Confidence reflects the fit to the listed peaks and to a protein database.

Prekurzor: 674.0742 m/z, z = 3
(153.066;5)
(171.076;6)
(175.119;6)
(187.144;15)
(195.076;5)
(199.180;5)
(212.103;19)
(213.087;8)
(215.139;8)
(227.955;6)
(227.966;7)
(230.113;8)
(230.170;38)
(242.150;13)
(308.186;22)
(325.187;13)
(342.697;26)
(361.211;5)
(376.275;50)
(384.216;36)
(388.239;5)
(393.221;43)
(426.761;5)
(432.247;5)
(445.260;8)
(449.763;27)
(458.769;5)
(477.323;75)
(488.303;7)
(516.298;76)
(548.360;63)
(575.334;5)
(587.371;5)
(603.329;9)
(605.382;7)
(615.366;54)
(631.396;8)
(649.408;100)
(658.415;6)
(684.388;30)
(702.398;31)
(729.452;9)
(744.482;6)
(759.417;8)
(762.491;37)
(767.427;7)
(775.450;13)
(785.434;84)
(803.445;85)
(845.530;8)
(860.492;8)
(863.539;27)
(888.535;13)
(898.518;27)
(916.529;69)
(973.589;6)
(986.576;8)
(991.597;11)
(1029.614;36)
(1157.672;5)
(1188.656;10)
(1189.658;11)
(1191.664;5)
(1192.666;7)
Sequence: (+229.16)-SAGAVSTLLQTLTATK(+229.16), near certain, 99%
Formula: C83[13C]8H160N20[15N]2O28; Precursor mass error: +1.3 ppm; Share of listed intensity explained: 76%; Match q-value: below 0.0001; Measured neutral mass: 2019.201 Da; Residues the ladder does not order: S1-A2
Fragment matches: 376.275 y1; 477.323 y2; 548.360 y3; 649.408 y4; 762.491 y5; 863.539 y6; 991.597 y7; 388.239 b2; 445.260 b3; 516.298 b4; 615.366 b5; 702.398 b6; 803.445 b7; 916.529 b8; 1029.614 b9; 1157.672 b10; 631.396 y4-H2O; 744.482 y5-H2O; 845.530 y6-H2O; 973.589 y7-H2O; 684.388 b6-H2O; 785.434 b7-H2O; 898.518 b8-H2O; 488.303 a4; 587.371 a5; 775.450 a7; 888.535 a8; 187.144 int(TL-CO); 212.103 int(QT-H2O); 215.139 int(TL); 230.113 int(QT); 242.150 int(LQ); 230.170 whole tag

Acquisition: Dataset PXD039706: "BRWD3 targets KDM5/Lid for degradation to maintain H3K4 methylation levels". The sample is from Drosophila melanogaster. Recorded for this sample: material: embryos; time: 18-24 h after egg laying; extract: anti-HA immunoprecipitation; mixed conditions: BRWD3-HA IP and Oregon-R control IP, 3 replicates each. The digesting enzyme was trypsin. Instrument used: Orbitrap Fusion. Fragmentation used: HCD.